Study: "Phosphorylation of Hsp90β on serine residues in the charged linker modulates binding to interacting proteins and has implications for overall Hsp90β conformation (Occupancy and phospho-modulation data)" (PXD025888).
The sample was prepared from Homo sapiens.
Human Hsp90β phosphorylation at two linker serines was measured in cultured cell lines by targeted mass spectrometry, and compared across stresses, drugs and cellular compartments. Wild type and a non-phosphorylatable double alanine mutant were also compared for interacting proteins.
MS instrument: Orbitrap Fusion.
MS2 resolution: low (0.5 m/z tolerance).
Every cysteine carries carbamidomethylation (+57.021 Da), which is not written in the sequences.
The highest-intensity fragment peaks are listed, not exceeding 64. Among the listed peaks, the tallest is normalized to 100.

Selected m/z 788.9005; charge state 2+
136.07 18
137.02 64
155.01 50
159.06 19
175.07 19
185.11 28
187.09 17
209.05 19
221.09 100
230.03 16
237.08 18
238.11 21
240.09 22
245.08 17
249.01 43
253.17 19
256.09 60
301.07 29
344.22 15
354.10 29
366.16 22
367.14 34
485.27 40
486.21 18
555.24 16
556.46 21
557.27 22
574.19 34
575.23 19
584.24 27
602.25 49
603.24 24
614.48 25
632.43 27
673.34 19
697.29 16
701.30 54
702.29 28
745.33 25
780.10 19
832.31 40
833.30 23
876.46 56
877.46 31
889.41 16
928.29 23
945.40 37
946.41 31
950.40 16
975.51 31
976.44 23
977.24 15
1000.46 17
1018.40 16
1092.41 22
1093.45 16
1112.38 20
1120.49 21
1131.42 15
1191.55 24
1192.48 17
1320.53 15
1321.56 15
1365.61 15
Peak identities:
ion	m/z
a2	221.09
y1-H2O	137.02
y2	256.09
y7	876.46
b6	701.30
y1	155.01
b5	602.25
b2	249.01
y4	485.27
b7	832.31
b8	945.40
y3-NH3	367.14
a5	574.19
y8	975.51
y7 isotope	877.46
b6 isotope	702.29
b5-H2O	584.24
y5	632.43
y6	745.33
y10++	614.48
b5 isotope	603.24
y8 isotope	976.44
b7 isotope	833.30
y3-H2O	366.16
b9	1092.41
y2-H2O	238.11
a6	673.34
prec-H2O++	780.10
b9 isotope	1093.45
b11	1321.56
Putative peptide: TFTDHVMLFTQTK[+8.0142] (99%)
Modified residues: a heavy SILAC label on K13
Formula: C65[13C]6H109N15[15N]2O21S
Theoretical neutral mass: 1575.7847 Da
Error: +1.1 ppm
Matched intensity: 62%
Bonds covered: 9 of 12
From protein: Probable ATP-dependent RNA helicase DDX27 (DDX27, Q96GQ7)